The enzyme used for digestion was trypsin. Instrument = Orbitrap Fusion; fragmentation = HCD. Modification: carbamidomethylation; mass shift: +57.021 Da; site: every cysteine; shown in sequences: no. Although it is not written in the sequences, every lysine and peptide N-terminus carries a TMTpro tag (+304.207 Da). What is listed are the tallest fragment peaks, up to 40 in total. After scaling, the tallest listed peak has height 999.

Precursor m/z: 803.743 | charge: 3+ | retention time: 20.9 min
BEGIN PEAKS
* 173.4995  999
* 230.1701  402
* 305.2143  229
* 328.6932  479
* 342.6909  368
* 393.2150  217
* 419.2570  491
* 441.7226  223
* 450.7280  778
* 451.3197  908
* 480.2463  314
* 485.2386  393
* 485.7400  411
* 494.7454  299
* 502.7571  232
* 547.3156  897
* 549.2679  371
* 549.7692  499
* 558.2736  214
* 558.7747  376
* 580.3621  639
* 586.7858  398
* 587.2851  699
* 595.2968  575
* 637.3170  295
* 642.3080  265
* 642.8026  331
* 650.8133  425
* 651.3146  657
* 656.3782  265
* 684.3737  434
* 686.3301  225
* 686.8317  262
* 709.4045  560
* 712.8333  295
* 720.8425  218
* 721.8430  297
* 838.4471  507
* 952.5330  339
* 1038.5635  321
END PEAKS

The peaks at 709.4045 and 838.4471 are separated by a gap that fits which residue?
The gap equals 129.0426 and corresponds to glutamate (E), which has a residue mass of 129.0426.

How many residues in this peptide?
16 residues in total.

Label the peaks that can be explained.
451.3197 = y1 +K, 580.3621 = y2 +E, 709.4045 = y3 +E, 838.4471 = y4 +E, 1038.5635 = y6 +SL, 419.2570 = b1 +N, 547.3156 = b2 +Q, 684.3737 = b3 +H, 342.6909 = b3++, 393.2150 = b4++ +T, 450.7280 = b5++ +D, 558.2736 = b7++ +SQ, 586.7858 = b8++ +G, 650.8133 = b9++ +Q, 686.3301 = b10++ +A, 441.7226 = b5-H2O++, 485.2386 = b6-H2O++, 549.2679 = b7-H2O++, 720.8425 = b11-H2O++, 656.3782 = a3, 305.2143 = cleaved tag, 485.7400 = b6-H2O++ isotope, 549.7692 = b7-H2O++ isotope, 651.3146 = b9++ isotope, 686.8317 = b10++ isotope

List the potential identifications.
NQHTDSQGQASLEEEK
Confidence: 99%